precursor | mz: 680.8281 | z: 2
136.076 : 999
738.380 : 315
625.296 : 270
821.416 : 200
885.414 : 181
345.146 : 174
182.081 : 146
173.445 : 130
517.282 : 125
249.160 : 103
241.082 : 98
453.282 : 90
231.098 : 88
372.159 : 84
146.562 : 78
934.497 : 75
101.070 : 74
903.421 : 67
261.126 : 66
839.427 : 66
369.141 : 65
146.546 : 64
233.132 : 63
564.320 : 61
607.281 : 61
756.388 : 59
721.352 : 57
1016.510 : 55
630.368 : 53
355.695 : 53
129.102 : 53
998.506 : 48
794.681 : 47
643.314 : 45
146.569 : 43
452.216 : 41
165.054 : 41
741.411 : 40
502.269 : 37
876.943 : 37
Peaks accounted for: {"y1 +Y": 182.08, "y2 +Y": 345.15, "b6": 756.39, "b7 +M(+15.99)": 903.42, "b7++": 452.22, "b8 +L": 1016.51, "b2-H2O": 241.08, "b3-H2O": 369.14, "b5-H2O": 625.30, "b6-H2O": 738.38, "b7-CH4SO": 839.43, "b7-H2O": 885.41, "b8-H2O": 998.51, "a2": 231.10, "int LM(+15.99)-CO": 233.13, "int LM(+15.99)": 261.13, "int QLM(+15.99)L": 502.27, "int KQLM(+15.99)": 517.28, "Q immonium": 101.07, "Y immonium": 136.08}
Assignment: EEQKQLM(+15.99)LYY, probability 0.99
Formula: C61H93N13O20S
Theoretical neutral mass: 1359.6381 Da
Precursor error: +2.6 ppm
Residues whose order the peaks leave open: E1-L6

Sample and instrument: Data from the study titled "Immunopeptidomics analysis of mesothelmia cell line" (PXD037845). The specimen is from Homo sapiens. The samples were not digested with a protease. Data were collected on Orbitrap Fusion.